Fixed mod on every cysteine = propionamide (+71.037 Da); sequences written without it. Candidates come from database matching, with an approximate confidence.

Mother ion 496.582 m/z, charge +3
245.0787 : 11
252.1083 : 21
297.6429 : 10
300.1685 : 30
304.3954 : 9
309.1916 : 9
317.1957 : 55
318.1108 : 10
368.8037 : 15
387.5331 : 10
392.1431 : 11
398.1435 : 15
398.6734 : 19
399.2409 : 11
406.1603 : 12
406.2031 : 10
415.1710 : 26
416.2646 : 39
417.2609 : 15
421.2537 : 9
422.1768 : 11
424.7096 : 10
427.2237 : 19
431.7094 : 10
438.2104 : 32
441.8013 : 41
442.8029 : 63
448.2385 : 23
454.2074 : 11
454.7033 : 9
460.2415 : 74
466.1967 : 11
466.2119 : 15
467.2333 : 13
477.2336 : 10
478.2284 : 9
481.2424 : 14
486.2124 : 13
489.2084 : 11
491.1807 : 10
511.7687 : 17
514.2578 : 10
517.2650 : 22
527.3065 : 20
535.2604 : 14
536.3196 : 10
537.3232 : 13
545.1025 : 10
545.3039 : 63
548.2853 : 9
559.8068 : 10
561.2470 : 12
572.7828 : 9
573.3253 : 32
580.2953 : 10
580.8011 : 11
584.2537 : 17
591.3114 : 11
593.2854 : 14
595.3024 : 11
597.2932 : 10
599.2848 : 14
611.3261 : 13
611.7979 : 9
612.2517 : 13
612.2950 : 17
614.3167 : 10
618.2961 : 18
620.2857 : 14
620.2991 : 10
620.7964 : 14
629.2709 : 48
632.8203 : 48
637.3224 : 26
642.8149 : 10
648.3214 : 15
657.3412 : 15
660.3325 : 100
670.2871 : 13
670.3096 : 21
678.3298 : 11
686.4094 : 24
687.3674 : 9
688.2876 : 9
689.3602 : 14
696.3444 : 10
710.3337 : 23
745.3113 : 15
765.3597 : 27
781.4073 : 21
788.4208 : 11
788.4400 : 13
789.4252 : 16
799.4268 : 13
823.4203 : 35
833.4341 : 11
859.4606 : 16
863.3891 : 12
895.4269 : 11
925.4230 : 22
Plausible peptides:
  DVNHYAKDEVAAR, very strong
Elemental formula: C63H98N20O22
Intensity explained: 31%
Backbone bonds with an ion: 9 of 12
Neutral mass: 1486.724 Da
Order not fixed by the main ion series: D1-V2, A11-R13
Assigned peaks: 317.1957 y3; 416.2646 y4; 545.3039 y5; 660.3325 y6; 788.4208 y7; 859.4606 y8; 511.7687 y9++; 580.2953 y10++; 637.3224 y11++; 466.2119 b4; 629.2709 b5; 300.1685 y3-NH3; 399.2409 y4-NH3; 678.3298 y12-NH3++; 612.2517 b5-NH3; 925.4230 b8-H2O; 438.2104 a4; 415.1710 int(NHY); 478.2284 int(YAKD); 486.2124 int(NHYA); 580.8011 y10++ isotope

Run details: The sample material stems from Homo sapiens. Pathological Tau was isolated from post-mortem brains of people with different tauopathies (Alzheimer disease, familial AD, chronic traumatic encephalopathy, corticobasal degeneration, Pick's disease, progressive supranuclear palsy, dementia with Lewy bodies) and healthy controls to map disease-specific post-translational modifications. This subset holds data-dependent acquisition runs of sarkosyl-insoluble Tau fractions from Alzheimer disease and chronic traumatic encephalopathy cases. The sample: material: cerebral cortex; clinical group: Alzheimer disease; extract: sarkosyl-insoluble fraction. Digestion: trypsin. Instrument: timsTOF Pro.